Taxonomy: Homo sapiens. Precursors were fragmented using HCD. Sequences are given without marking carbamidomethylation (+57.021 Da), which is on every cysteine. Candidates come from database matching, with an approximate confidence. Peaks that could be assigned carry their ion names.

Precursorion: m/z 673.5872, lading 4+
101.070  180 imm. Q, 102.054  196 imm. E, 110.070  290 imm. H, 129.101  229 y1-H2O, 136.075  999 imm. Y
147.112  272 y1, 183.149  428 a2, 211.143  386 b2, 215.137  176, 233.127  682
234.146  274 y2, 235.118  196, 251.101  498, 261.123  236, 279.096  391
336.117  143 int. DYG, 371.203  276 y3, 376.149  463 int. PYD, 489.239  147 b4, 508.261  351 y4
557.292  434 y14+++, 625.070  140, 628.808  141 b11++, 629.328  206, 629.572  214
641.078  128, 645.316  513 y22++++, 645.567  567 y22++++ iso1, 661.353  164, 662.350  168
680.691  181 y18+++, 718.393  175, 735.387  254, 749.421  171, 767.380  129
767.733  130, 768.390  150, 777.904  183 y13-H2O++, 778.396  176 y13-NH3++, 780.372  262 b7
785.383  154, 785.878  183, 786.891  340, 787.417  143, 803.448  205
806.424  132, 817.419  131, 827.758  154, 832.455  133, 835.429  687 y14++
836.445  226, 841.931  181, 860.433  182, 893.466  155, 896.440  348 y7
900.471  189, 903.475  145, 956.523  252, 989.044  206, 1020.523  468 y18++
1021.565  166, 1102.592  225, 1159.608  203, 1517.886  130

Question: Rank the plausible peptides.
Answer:
1) LPYDYGALEPHINAQIM(ox)QLHHSK	near certain, 99%